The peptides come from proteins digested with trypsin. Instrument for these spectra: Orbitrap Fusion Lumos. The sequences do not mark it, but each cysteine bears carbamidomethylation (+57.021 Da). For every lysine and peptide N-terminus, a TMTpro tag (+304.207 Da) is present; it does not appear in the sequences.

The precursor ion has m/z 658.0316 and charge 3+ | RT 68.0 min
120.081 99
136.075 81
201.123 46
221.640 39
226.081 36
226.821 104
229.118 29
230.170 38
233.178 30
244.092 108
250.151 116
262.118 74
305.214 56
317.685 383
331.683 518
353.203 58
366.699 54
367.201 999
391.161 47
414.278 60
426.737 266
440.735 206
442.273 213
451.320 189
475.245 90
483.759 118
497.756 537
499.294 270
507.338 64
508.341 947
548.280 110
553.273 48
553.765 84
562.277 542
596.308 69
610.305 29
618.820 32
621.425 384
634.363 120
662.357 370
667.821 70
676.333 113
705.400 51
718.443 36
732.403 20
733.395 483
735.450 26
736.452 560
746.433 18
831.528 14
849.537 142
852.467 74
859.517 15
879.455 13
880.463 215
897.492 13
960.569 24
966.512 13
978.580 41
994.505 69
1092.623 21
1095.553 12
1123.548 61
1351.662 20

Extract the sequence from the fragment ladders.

Charge 3+ and m/z 658.0316 put the neutral mass of the precursor at 1971.073 Da.

Stepping through the y ions from the C-terminus, beginning from water plus a proton (19.018):
y1 451.320: +432.302 = K(+304.21)
y2 508.341: +57.021 = G
y3 621.425: +113.084 = L/I
y4 736.452: +115.027 = D
y5 849.537: +113.085 = L/I
y6 978.580: +129.043 = E
y7 1092.623: +114.043 = N
What remains between the final y ion and the whole peptide (MH+)? 879.46 = an unread stretch

b ions: N-terminus first, starting mass one proton (1.007):
b1 442.273: +441.266 = H with the terminal +304.21
b2 499.294: +57.021 = G
b3 662.357: +163.063 = Y
b4 733.395: +71.038 = A
b5 880.463: +147.068 = F
b6 994.505: +114.042 = N
b7 1123.548: +129.043 = E
b9 1351.662: +228.114 = possibly D + L/I, or E + V (order not shown)
From: last b ion; to: whole peptide (MH+ - H2O); difference: 602.41 = an unread stretch

The match is HGYAFNELDLGK (calculated mass 1971.071 Da). The mass differences alone cannot distinguish L from I.

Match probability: 99%
Interpreted peaks: 451.320 [y1]; 508.341 [y2]; 621.425 [y3]; 736.452 [y4]; 849.537 [y5]; 978.580 [y6]; 1092.623 [y7]; 442.273 [b1]; 221.640 [b1²⁺]; 499.294 [b2]; 250.151 [b2²⁺]; 662.357 [b3]; 331.683 [b3²⁺]; 733.395 [b4]; 367.201 [b4²⁺]; 880.463 [b5]; 440.735 [b5²⁺]; 994.505 [b6]; 497.756 [b6²⁺]; 1123.548 [b7]; 562.277 [b7²⁺]; 618.820 [b8²⁺]; 1351.662 [b9]; 676.333 [b9²⁺]; 718.443 [y4-H2O]; 831.528 [y5-H2O]; 960.569 [y6-H2O]; 553.273 [b7-H2O²⁺]; 553.765 [b7-NH3²⁺]; 610.305 [b8-NH3²⁺]; 667.821 [b9-NH3²⁺]; 414.278 [a1]; 634.363 [a3]; 705.400 [a4]; 852.467 [a5]; 966.512 [a6]; 1095.553 [a7]; 201.123 [internal-LD-CO]; 226.081 [internal-NE-H2O]; 229.118 [internal-LD]; 244.092 [internal-NE]; 262.118 [internal-FN]; 391.161 [internal-FNE]; 120.081 [F immonium]; 136.075 [Y immonium]; 305.214 [tag ion]